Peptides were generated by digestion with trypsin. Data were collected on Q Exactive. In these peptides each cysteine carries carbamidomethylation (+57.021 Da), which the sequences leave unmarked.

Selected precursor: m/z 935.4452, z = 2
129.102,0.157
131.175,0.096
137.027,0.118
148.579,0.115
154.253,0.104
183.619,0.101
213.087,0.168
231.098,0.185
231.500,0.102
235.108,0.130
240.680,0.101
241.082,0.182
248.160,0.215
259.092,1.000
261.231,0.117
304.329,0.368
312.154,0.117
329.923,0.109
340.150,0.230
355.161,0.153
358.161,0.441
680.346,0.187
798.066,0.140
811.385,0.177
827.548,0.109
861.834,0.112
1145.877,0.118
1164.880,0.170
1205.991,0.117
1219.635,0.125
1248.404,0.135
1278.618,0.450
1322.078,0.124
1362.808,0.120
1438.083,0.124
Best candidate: EEVFSPEQIMGMLMTK
Reliability: very likely, 90%
Next best: none
Precursor mass error: +1.9 ppm
Explained intensity: 54%
Bonds covered: 6 of 15
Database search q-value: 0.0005
Measured neutral mass: 1868.876 Da
Ions assigned: 129.102 y1-H2O | 231.098 a2 | 235.108 int. FS | 241.082 b2-H2O | 248.160 y2 | 259.092 b2 | 340.150 b3-H2O | 355.161 int. PEQ | 358.161 b3 | 680.346 y6 | 811.385 y7 | 1278.618 y11